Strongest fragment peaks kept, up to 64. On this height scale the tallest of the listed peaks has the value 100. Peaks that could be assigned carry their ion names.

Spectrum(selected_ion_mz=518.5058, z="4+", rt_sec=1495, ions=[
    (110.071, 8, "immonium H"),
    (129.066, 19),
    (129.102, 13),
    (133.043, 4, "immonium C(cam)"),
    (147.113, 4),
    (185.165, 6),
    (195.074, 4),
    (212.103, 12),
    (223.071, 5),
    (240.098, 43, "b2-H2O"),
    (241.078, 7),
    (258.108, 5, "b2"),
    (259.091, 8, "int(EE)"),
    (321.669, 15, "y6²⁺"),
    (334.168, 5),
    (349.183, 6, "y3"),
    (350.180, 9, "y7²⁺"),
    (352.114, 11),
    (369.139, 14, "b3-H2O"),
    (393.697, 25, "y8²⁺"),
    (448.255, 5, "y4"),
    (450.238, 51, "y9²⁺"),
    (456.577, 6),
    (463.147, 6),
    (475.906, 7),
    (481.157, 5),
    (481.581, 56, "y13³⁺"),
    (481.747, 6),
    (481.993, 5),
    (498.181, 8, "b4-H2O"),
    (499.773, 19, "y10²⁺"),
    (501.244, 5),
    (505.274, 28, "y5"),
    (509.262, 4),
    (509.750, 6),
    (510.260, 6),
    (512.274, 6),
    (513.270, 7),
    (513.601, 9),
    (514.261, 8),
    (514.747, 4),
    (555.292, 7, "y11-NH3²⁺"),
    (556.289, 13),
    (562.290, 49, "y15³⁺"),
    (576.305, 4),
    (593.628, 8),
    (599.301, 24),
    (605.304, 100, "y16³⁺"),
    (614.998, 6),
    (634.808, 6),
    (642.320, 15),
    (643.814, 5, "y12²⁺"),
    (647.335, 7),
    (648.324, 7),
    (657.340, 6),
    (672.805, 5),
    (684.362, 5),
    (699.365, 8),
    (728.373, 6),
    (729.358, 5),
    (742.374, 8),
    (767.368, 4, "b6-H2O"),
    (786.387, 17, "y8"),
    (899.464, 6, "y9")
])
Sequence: EQEELRC(+57.02)QVLSGHGVSSR
Est. probability: 0.99
Not ruled out: nothing close
Chemical formula: C83H139N29O31S

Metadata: Sample details: run type: standard. These are HCD spectra. The sample consists of synthetic peptides.